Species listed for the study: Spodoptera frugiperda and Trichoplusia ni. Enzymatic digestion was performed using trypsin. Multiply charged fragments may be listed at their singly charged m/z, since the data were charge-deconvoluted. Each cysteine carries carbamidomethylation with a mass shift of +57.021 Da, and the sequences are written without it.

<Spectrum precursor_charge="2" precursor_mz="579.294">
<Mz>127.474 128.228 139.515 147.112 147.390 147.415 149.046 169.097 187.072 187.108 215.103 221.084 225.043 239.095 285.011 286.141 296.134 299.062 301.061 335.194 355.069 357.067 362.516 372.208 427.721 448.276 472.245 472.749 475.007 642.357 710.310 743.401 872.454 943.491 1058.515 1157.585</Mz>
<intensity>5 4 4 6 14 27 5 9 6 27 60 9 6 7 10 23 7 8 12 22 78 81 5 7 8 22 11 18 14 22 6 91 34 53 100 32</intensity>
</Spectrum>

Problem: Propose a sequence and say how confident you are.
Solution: {"VDAETGHISTK": "99%"}

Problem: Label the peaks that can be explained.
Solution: 1058.515 [y10], 743.401 [y7], 215.103 [b2], 943.491 [y9], 872.454 [y8], 1157.585 [precursor], 187.108 [a2], 286.141 [b3], 642.357 [y6], 448.276 [y4], 335.194 [y3], 472.245 [y9^2], 427.721 [y8-H2O^2], 372.208 [y7^2], 296.134 [TGH internal], 710.310 [b7], 147.112 [y1], 187.072 [DA internal]